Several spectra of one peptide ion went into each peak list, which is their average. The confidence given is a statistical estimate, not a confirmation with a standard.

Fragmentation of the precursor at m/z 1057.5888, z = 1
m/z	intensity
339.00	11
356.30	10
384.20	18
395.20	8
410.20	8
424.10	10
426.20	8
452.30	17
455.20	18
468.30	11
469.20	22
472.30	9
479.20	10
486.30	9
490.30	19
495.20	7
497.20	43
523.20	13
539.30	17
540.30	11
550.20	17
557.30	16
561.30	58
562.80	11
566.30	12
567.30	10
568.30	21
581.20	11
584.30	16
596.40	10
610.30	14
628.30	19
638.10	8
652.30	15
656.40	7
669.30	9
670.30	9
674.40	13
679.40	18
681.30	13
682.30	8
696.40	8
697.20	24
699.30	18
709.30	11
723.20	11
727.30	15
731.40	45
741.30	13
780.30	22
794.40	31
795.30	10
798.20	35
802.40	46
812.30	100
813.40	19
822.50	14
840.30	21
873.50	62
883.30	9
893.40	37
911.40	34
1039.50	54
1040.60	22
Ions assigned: 490.30 is y4, 561.30 is y5, 674.40 is y6, 731.40 is y7, 802.40 is y8, 873.50 is y9, 384.20 is b5, 497.20 is b6, 568.30 is b7, 812.30 is b9, 911.40 is b10, 479.20 is b6-H2O, 550.20 is b7-H2O, 679.40 is b8-H2O, 794.40 is b9-H2O, 893.40 is b10-H2O, 356.30 is a5, 469.20 is a6, 669.30 is a8, 1039.50 is parent-H2O, 795.30 is b9-H2O isotope, 813.40 is b9 isotope
Likeliest peptide: LAAAGIAEDVK
Confidence in the match: 99%
Mods: none
Monoisotopic mass: 1056.5815 Da
Backbone bonds with an ion: 8 of 10
Protein: Small ribosomal subunit protein uS13 (rpsM, P0A7S9)
Organism: Escherichia coli

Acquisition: The biological material was derived from Escherichia coli. Fragmentation | CID. Fragment tolerance: 0.5 m/z.